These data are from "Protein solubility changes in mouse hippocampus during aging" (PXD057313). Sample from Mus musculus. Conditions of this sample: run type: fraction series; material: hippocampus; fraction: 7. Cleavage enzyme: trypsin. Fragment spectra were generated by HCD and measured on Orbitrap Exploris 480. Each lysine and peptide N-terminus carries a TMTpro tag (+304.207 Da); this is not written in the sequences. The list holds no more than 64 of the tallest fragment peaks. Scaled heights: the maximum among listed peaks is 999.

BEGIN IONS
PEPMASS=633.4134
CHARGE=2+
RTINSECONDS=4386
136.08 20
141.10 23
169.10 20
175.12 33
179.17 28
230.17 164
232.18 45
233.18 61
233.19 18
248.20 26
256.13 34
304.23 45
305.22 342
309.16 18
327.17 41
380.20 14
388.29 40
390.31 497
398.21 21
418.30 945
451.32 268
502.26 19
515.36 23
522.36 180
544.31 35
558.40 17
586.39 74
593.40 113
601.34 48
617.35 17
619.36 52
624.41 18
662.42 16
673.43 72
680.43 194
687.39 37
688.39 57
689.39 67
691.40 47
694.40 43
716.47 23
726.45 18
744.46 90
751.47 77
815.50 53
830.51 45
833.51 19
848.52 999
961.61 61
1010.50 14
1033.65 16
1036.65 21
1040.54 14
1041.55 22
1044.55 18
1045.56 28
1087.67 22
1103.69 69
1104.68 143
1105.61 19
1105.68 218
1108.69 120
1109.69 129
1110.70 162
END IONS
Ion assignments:
141.10: internal PA-CO
169.10: internal PA
256.13: internal PAS
305.22: intact tag
327.17: internal PASA
390.31: a1
398.21: internal PASAA
418.30: b1
451.32: y1
515.36: b2
522.36: y2
558.40: a3
586.39: b3
593.40: y3
624.41: parent-H2O 2+
662.42: y4-H2O
673.43: b4
680.43: y4
716.47: a5
726.45: b5-H2O
744.46: b5
751.47: y5
815.50: b6
830.51: y6-H2O
848.52: y6
Best hit: LPASAAK 0.99
Molecular formula: C45[13C]14H102N10[15N]4O15
Calculated mass: 1264.8000 Da
Intensity explained: 67%
Cleavages seen: 6 of 6
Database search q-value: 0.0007
Source protein: Ribosomal protein S6 kinase alpha-4 (Rps6ka4, Q9Z2B9)
Location: 754-760